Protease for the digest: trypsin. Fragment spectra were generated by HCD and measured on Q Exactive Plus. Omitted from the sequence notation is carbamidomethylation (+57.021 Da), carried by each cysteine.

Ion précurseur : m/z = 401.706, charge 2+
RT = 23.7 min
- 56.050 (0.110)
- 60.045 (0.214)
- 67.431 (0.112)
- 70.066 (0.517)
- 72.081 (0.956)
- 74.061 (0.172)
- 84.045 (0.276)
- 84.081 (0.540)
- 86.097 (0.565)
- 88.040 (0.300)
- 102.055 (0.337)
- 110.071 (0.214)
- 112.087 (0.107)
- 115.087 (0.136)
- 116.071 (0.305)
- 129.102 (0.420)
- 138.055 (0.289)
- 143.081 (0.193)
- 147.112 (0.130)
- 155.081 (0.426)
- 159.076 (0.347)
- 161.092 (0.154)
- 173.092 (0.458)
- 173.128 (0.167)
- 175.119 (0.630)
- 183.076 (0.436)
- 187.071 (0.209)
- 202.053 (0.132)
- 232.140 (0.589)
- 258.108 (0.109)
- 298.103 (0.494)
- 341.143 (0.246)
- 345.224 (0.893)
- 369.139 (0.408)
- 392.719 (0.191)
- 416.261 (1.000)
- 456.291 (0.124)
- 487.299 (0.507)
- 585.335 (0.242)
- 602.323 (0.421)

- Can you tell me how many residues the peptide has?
  8 residues in total.

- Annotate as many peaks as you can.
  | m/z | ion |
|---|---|
| 84.05 | immonium E-H2O |
| 86.10 | immonium L/I |
| 102.06 | immonium E |
| 112.09 | immonium R-NH3 |
| 159.08 | a2 |
| 175.12 | y1 |
| 187.07 | b2 |
| 232.14 | y2 |
| 258.11 | b3 |
| 345.22 | y3 |
| 369.14 | b4-H2O |
| 416.26 | y4 |

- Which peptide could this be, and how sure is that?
  GEAEALGR - 0.98